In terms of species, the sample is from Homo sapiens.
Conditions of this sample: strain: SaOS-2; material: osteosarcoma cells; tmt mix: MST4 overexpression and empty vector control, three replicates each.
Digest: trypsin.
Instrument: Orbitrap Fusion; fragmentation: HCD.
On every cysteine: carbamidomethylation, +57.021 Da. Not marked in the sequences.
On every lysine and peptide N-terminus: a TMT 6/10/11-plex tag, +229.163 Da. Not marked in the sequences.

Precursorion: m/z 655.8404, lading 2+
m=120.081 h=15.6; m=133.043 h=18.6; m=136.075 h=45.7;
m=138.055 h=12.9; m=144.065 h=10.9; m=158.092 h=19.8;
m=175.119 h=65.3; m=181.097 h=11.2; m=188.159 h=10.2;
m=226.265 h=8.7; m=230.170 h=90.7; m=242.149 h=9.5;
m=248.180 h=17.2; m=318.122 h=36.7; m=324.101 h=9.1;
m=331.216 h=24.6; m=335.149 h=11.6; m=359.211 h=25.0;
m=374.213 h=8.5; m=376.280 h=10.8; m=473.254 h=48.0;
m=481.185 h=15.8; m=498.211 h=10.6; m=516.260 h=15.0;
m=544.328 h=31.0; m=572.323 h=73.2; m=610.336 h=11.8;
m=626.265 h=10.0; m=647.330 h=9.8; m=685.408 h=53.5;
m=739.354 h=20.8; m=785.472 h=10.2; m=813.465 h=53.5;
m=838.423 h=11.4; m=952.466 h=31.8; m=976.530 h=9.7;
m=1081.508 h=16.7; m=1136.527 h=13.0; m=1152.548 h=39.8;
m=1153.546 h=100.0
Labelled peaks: 175.12 -> y1, 335.15 -> y2, 498.21 -> y3, 626.27 -> y4, 739.35 -> y5, 838.42 -> y6, 952.47 -> y7, 359.21 -> b1, 473.25 -> b2, 572.32 -> b3, 685.41 -> b4, 813.47 -> b5, 976.53 -> b6, 158.09 -> y1-17, 318.12 -> y2-17, 481.19 -> y3-17, 331.22 -> a1, 544.33 -> a3, 785.47 -> a5, 647.33 -> p-17^2+, 242.15 -> LQ internal, 324.10 -> YC internal, 133.04 -> imm. C(cam), 136.08 -> imm. Y, 230.17 -> whole tag
Proposed sequence: ENVLQYCR
Probability correct: 0.99
Modifications: only the fixed ones
Chemical formula: C53[13C]4H92N15[15N]O17S
Theoretical neutral mass: 1309.6652 Da
Share of listed intensity explained: 71%
Cleavages seen: 7 of 7
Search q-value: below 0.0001
From protein: Proliferation marker protein Ki-67 (MKI67, P46013)
Protein positions: 255-262
Protein's organism: Homo sapiens
Measured neutral mass: 1309.666 Da